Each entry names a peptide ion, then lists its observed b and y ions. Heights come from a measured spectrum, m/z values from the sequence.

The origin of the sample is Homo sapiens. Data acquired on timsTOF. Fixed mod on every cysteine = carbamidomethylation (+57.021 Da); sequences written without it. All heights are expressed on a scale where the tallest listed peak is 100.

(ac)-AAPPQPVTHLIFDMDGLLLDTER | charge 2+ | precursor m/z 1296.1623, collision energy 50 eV
282.1448 79 b3
405.2092 100 y3
507.2562 40 b5
633.3203 87 y5
746.4043 41 y6
916.5098 51 y8
941.4839 52 b9
1162.5773 41 y10
1429.7474 75 b13

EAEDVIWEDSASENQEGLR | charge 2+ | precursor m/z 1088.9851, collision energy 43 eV
445.1565 69 b4
474.2671 38 y4
544.2249 98 b5
602.3256 50 y5
657.3090 60 b6
716.3686 35 y6
843.3883 100 b7
845.4112 29 y7
932.4432 31 y8
972.4309 47 b8
1003.4803 34 y9
1090.5123 57 y10
1174.4899 45 b10
1205.5393 43 y11
1245.5270 30 b11
1332.5590 28 b12
1334.5819 72 y12
1520.6611 18 y13

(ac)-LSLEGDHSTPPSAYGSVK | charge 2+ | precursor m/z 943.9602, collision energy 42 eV
390.2347 82 y4
485.2606 66 b4
624.3351 41 y6
657.3090 61 b6
794.3679 96 b7
881.4000 57 b8
905.4727 100 y9
982.4476 42 b9
1006.5204 34 y10
1093.5524 91 y11
1263.5852 49 b12
1334.6223 59 b13
1641.7391 68 b16

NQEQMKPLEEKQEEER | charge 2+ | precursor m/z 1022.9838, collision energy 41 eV
243.1088 100 b2
433.2041 56 y3
947.4429 35 y7
1098.5248 27 b9
1286.6223 60 y10
1414.7173 46 y11
1545.7577 65 y12

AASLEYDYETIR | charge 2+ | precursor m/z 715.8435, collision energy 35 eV
230.1135 11 b3
288.2030 10 y2
343.1976 26 b4
389.2507 22 y3
472.2402 21 b5
518.2933 21 y4
635.3035 10 b6
681.3566 66 y5
750.3304 14 b7
796.3835 77 y6
913.3938 3 b8
959.4469 77 y7
1042.4364 11 b9
1088.4895 100 y8
1201.5735 6 y9
1288.6056 12 y10

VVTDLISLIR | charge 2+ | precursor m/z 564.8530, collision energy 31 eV
288.2030 18 y2
300.1918 17 b3
401.2871 20 y3
415.2187 23 b4
488.3191 44 y4
528.3028 12 b5
601.4032 58 y5
641.3868 21 b6
714.4872 18 y6
829.5142 21 y7
930.5618 100 y8
1029.6302 18 y9

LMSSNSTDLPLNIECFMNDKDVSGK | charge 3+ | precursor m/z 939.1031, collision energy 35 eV
245.1318 70 b2
291.1663 68 y3
332.1638 42 b3
390.2347 30 y4
419.1959 42 b4
505.2617 46 y5
533.2388 60 b5
620.2708 43 b6
633.3566 86 y6
650.7867 76 y11(2+)
715.3079 54 y12(2+)
721.3185 100 b7
836.3455 34 b8
862.4265 61 y8
885.4135 59 y15(2+)
933.9399 67 y16(2+)
949.4295 31 b9
990.4819 91 y17(2+)
993.4670 62 y9
1047.9954 65 y18(2+)
1098.5192 62 y19(2+)
1142.0353 59 y20(2+)
1199.0566 53 y21(2+)
1242.5728 75 y22(2+)
1263.0715 28 b22(2+)
1273.6093 30 b12
1286.0887 41 y23(2+)
1300.5660 22 y11
1351.6090 54 y24(2+)
1386.6934 47 b13
1429.6086 18 y12
1675.7666 25 b15